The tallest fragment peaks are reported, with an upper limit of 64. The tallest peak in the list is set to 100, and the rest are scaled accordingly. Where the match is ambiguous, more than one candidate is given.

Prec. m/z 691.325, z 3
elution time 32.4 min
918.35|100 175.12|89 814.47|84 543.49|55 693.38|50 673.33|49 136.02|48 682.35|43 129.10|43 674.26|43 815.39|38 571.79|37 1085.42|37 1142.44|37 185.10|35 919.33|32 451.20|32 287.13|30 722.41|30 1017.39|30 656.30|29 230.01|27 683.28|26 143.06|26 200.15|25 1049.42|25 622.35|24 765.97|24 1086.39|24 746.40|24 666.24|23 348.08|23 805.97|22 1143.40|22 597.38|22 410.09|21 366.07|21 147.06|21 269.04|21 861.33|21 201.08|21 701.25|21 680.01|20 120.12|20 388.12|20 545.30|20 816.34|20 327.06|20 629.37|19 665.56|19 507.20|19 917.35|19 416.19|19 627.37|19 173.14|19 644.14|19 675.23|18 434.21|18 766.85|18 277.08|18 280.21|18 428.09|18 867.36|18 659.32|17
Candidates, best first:
#1 DNGGTPSLSTGPATDH(cam)TTGTK [65%]
#2 DNGGTPSLSTGPATD(cam)HTTGTK [10%]
Observed mass: 2070.953 Da
Annotation under the best match: y1-H2O (129.10) | y1 (147.06) | b2 (230.01) | b3-H2O (269.04) | b3 (287.13) | b4-NH3 (327.06) | y4-H2O (388.12) | b5-NH3 (428.09) | y5 (507.20) | y10++ or y16+++ (543.49) | y11++ (571.79) | y12++ (622.35) | y13++ (666.24) | y6 (701.25) | y14++ (722.41) | y15++ (765.97) | y16++ (814.47) | y8 (917.35) | y10 (1085.42) | y10 isotope (1086.39) | y11 (1142.44) | y11 isotope (1143.40)

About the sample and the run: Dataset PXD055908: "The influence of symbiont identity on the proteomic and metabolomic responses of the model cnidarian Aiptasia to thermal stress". The biological source of the sample is Exaiptasia diaphana. Recorded for this sample: material: host tissue fraction (symbionts removed). Digestion was done with trypsin. Spectra from Orbitrap Fusion Lumos, fragmentation method HCD. Fragment m/z values are accurate only to about 0.5.